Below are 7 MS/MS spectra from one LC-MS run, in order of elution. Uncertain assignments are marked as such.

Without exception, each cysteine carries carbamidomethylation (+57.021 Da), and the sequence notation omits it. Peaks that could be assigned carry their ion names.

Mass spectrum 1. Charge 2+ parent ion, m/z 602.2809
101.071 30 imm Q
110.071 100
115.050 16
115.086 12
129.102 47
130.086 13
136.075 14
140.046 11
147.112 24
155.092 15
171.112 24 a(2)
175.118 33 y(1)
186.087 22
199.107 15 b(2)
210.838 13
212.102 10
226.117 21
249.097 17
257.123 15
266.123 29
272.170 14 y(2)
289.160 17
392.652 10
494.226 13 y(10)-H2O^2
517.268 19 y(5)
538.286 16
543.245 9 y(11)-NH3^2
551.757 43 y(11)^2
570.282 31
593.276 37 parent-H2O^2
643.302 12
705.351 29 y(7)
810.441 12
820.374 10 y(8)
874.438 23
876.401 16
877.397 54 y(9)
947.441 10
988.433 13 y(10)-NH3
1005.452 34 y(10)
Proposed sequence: TPQGDSTGSTPR (prob. 99%)
Precursor error: -4.6 ppm; Cleavages seen: 8 of 11; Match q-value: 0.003

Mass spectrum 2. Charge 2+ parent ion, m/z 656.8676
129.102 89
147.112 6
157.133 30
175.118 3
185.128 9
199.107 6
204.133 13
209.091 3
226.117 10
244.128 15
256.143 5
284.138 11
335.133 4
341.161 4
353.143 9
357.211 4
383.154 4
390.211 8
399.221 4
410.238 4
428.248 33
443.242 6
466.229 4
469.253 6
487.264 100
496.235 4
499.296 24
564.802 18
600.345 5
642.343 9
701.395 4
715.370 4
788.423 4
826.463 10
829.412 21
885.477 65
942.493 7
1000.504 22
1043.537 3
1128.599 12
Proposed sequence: unknown

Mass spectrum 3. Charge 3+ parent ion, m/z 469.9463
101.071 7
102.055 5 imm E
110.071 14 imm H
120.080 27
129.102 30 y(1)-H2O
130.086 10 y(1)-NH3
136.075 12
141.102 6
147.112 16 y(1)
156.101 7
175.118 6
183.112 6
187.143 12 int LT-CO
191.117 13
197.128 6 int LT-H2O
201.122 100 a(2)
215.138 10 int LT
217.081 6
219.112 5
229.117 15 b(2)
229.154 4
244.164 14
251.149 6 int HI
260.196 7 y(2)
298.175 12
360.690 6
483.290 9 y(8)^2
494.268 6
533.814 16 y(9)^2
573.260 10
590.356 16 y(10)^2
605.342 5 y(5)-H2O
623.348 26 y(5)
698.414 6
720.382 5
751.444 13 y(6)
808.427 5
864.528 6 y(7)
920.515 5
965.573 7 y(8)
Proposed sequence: DILTTIKPEHIK (prob. 99%)
Precursor error: +2.7 ppm; Cleavages seen: 8 of 11; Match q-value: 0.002

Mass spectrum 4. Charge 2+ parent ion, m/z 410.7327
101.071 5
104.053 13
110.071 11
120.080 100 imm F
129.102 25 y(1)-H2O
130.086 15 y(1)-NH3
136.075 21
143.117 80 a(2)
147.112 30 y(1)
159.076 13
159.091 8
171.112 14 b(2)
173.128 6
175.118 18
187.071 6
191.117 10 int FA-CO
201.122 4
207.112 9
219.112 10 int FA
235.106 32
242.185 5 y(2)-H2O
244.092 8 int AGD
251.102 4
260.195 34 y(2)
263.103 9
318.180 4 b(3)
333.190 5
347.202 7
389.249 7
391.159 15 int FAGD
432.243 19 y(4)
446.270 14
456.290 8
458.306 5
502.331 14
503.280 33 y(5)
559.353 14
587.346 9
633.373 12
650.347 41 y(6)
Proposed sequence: GLFAGDLK (prob. 85%)
Precursor error: +2.2 ppm; Cleavages seen: 5 of 7; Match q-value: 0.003

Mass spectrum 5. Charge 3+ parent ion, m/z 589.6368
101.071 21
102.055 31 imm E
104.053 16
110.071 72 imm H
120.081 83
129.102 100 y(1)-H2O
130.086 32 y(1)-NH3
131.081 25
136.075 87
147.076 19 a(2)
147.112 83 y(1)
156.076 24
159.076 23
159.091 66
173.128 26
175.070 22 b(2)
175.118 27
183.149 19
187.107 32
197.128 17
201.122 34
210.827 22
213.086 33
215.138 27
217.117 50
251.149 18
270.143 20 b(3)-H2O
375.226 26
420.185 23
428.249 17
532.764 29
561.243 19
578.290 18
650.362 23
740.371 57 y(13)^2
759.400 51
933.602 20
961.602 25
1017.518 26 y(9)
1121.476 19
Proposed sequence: SSIPDIHNENVSDVIK (prob. 90%)
Precursor error: +2.2 ppm; Cleavages seen: 4 of 15; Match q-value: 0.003

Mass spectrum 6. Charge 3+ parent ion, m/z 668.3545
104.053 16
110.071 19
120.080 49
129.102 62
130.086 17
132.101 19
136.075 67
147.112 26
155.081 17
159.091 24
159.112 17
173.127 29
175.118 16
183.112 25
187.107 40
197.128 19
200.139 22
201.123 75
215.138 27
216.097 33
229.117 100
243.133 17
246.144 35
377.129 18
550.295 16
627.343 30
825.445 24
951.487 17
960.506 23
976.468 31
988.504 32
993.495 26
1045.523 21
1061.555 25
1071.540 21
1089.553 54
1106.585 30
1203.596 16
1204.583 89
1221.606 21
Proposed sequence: not identified

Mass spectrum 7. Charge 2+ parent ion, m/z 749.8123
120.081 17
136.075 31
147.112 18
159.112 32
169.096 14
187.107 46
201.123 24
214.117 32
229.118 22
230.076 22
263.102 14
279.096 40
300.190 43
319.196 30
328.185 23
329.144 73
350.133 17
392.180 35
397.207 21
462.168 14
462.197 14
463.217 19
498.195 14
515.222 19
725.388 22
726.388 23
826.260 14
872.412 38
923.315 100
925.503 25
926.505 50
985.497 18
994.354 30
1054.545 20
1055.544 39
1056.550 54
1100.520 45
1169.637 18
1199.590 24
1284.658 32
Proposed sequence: no confident match

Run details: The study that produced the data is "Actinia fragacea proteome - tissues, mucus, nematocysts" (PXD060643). Species of origin: Actinia fragacea. Conditions of this sample: extract: SDT buffer protein extract, trypsin digest. Proteolysis was carried out with trypsin. Which instrument? Q Exactive HF.